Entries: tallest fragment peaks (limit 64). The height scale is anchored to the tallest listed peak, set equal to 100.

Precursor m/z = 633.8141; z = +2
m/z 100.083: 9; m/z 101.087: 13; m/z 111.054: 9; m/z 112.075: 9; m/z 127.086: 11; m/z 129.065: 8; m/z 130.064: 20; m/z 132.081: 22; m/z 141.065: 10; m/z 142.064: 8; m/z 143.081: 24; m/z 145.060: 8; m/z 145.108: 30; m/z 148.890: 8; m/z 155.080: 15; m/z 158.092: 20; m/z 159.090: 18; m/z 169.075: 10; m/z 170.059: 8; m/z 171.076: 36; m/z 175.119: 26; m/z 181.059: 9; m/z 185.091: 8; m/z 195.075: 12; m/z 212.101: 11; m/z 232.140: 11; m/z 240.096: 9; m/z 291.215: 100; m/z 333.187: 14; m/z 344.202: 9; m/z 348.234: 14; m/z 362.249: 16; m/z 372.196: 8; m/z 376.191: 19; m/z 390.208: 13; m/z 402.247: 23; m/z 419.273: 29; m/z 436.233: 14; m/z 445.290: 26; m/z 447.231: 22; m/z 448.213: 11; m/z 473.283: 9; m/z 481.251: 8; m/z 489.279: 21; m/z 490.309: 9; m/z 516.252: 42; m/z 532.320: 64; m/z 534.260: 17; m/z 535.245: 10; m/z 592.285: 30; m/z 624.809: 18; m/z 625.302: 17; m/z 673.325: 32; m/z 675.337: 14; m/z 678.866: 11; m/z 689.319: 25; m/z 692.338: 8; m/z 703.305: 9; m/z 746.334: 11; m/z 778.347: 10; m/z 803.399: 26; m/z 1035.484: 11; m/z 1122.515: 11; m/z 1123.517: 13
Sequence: [iTRAQ4plex]-STMQE[Carbamidomethyl]LNSR
How sure: 0.90
Lower-ranked matches: n/a
Elemental formula: C47[13C]3H87N16[15N]O19S; Monoisotopic mass: 1265.6156 Da; Precursor error: -1.5 ppm; Share of listed intensity explained: 25%; Bond coverage: 7 of 8; Source protein: Keratin, type I cytoskeletal 9 (KRT9, P35527); Protein's organism: Homo sapiens; Precursor neutral mass: 1265.614 Da; Residues whose order the peaks leave open: N7-S8
Ion assignments:
| m/z | ion |
|---|---|
| 592.285 | b4+ |
| 145.108 | intact tag |
| 175.119 | y1+ |
| 803.399 | y6+ |
| 489.279 | y4+ |
| 158.092 | y1-NH3+ |
| 376.191 | y3+ |
| 624.809 | precursor-H2O++ |
| 625.302 | precursor-NH3++ |
| 675.337 | y5+ |
| 436.233 | a3+ |
| 333.187 | b2+ |
| 232.140 | b1+ |
| 1035.484 | y8+ |
| 778.347 | b5+ |

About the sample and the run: The sample material stems from Homo sapiens. Recorded for this sample: material: brain vessel tissue; groups in itraq mix: control and three intracranial aneurysm subgroups (pooled). For digestion, trypsin was used. For these measurements the instrument was LTQ Orbitrap and fragmentation was done by HCD.